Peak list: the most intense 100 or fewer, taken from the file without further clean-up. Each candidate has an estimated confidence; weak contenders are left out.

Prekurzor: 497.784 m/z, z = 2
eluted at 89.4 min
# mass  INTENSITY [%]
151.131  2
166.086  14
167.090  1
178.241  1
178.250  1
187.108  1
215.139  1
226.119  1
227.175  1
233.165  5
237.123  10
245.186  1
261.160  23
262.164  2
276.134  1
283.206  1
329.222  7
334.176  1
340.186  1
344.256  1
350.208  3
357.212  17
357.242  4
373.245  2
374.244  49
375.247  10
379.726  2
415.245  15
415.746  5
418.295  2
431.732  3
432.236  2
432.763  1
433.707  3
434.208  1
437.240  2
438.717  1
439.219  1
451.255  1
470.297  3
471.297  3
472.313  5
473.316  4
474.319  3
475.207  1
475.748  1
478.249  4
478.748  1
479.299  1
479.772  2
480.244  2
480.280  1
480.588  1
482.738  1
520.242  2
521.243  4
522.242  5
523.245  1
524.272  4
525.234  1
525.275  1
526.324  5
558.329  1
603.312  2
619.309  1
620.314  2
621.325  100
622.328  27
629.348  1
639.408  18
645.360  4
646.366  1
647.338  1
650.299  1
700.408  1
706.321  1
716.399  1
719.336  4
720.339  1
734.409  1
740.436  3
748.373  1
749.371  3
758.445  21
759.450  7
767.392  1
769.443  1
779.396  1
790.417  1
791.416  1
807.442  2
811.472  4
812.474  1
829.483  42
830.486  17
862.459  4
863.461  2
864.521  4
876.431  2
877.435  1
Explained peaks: y1 166.086 | y2 237.123 | y3 350.208 | y4 437.240 | y5 524.272 | y6 621.325 | y7 734.409 | b2 261.160 | b3 374.244 | b5 558.329 | b6 645.360 | b7 758.445 | b8 829.483 | y6-H2O 603.312 | y7-H2O 716.399 | b7-H2O 740.436 | b8-H2O 811.472 | a2 233.165 | y1 iso1 167.090 | b2 iso1 262.164 | b3 iso1 375.247 | y5 iso1 525.275 | y6 iso1 622.328 | b6 iso1 646.366 | b7 iso1 759.450 | b8-H2O iso1 812.474 | b8 iso1 830.486
Putative IDs:
#1 IFIPSSIAF | near certain, 99%
Mods: none | Chemical formula: C50H75N9O12 | Calculated monoisotopic mass: 993.5535 Da | Explained intensity: 65% | Bond coverage: 7 of 8 | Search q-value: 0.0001 | From protein: Estradiol 17-beta-dehydrogenase 11 (HSD17B11, Q8NBQ5) | Residues: 257-265 | Protein's organism: Homo sapiens | Stretches of unproven order: I1-F2
Another precursor seems to contribute: GYADIVQLL, charge 2, m/z 496.28; its peaks: y2 245.186 | y3 373.245 | y4 472.313 | b5 520.242 | b6 619.309

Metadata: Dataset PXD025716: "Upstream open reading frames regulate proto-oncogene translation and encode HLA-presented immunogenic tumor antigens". Organism(s): Homo sapiens. Sample conditions: material: CD34-enriched hematopoietic progenitor cells from mobilized blood; clinical group: benign (no hematological malignancy); extract: HLA class I peptides (W6/32 immunoaffinity); method: nano-LC-MS/MS, Orbitrap Fusion Lumos, CID, positive. Protease treatment was omitted before the peptides were measured. For these spectra the fragmentation method was CID.